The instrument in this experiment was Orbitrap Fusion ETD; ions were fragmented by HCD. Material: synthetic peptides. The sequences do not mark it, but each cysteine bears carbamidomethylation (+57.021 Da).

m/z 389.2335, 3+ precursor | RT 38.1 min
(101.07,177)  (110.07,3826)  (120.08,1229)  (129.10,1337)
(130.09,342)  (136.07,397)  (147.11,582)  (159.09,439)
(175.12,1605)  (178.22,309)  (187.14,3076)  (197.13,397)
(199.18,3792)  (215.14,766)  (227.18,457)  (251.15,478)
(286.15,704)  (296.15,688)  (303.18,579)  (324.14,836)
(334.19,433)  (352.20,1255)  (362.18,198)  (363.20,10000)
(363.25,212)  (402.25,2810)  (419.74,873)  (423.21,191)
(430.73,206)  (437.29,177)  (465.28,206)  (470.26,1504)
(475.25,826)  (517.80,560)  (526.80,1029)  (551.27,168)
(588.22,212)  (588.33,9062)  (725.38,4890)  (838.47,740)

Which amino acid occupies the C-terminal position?
R = arginine.

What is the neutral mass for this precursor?
By the relation M = (m/z − 1.00728) × 3, M is 1164.679 Da.

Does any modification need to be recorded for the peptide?
No, none to report.

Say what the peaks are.
363.20 is y5^2, 588.33 is y4, 725.38 is y5, 110.07 is imm H, 199.18 is a2, 187.14 is int. LT-28, 402.25 is y3, 175.12 is y1, 470.26 is y7^2, 352.20 is int. TIH, 526.80 is y8^2, 419.74 is y6^2, 324.14 is int. HW, 215.14 is int. LT, 838.47 is y6, 286.15 is y2-17, 296.15 is int. HW-28, 303.18 is y2, 517.80 is y8-18^2, 251.15 is int. IH, 227.18 is b2, 159.09 is imm W, 334.19 is int. TIH-18, 197.13 is int. LT-18, 465.28 is int. LTIH, 423.21 is int. HWV, 101.07 is imm Q, 551.27 is int. HWVQ

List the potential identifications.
{"LLTIHWVQR": "near certain, 99%"}

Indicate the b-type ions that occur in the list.
b2.

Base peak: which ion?
m/z 363.20 is y5^2: the last 5 residues (HWVQR), charge 2+.

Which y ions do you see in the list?
y1, y2, y3, y4, y5, y6, y7 and y8.